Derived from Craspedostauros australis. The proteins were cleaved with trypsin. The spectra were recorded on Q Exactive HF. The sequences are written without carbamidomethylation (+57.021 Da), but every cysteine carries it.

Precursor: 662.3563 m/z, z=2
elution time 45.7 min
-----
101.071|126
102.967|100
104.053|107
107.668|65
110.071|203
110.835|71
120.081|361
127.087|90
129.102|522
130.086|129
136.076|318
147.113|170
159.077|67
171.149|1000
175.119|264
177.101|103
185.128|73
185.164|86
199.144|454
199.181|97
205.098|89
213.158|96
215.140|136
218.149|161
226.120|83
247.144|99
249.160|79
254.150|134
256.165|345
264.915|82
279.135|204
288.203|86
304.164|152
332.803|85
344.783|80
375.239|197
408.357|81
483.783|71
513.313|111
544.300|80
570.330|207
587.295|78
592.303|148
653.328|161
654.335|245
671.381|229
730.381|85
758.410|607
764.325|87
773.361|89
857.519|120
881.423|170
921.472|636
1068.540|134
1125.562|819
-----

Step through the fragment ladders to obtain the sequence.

The precursor has m/z 662.3563 and charge 2+, which gives a neutral mass of 1322.698 Da.

Take water plus a proton (19.018) as the start and read the y series from the C-terminus:
y1 175.119: +156.101 = R
y2 288.203: +113.084 = L/I
y4 513.313: +225.110 = a gap (could be P + Q, in either order)
y5 570.330: +57.017 = G
y6 671.381: +101.051 = T
y7 758.410: +87.029 = S
y8 921.472: +163.062 = Y
y9 1068.540: +147.068 = F
y10 1125.562: +57.022 = G
Subtract the last y ion from the whole peptide (MH+): 198.14 = a mass that would fit V + V

Stepping through the b ions from the N-terminus, beginning from a proton (1.007):
b2 199.144: +198.137 = a mass that would fit V + V
b3 256.165: +57.021 = G
b ion 653.328: +397.163 = a stretch that the mass alone does not identify

Together the steps give [198.137 Da]GFYSTG[225.110 Da]LR, with each open stretch written as its mass. Read L as L or I.

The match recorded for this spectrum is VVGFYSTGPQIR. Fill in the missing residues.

198.137 Da is VV, whose residues add up to 198.137.
225.110 Da is PQ, whose residues add up to 225.111.
The peptide's calculated mass is 1322.698 Da.

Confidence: 99%
Matched peaks: 101.071 [imm Q] | 120.081 [imm F] | 136.076 [imm Y] | 159.077 [internal TG] | 171.149 [a2+] | 175.119 [y1+] | 177.101 [internal GF-CO] | 199.144 [b2+] | 205.098 [internal GF] | 226.120 [internal PQ] | 256.165 [b3+] | 288.203 [y2+] | 304.164 [internal VGF] | 513.313 [y4+] | 570.330 [y5+] | 653.328 [b6+] | 671.381 [y6+] | 758.410 [y7+] | 921.472 [y8+] | 1068.540 [y9+] | 1125.562 [y10+]